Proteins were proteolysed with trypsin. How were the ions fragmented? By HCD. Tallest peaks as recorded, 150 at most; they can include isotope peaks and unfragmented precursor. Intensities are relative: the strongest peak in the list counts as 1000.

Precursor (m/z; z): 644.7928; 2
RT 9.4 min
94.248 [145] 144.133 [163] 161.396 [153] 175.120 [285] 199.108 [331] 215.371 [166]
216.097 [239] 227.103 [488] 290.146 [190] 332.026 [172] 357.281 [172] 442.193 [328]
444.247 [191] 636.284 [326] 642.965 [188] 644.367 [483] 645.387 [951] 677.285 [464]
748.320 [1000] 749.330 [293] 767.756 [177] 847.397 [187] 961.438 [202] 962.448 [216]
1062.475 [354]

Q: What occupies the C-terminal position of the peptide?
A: Arginine (R).

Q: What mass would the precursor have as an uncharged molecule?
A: Take the m/z, subtract 1.00728, multiply what remains by 2, and you get 1287.571 Da.

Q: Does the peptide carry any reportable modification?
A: No reportable modification.

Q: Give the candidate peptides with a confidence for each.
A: PETNVAGGSGEDR (99%)

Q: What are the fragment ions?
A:
175.120: y1
199.108: a2
216.097: TN internal
227.103: b2
290.146: y2
442.193: b4
636.284: parent-NH3 2+
677.285: y7
748.320: y8
749.330: y8 13C
847.397: y9
961.438: y10
962.448: y10 13C
1062.475: y11

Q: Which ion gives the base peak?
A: The annotation at m/z 748.320 is y8, which stands for the last 8 residues (AGGSGEDR), charge 1+.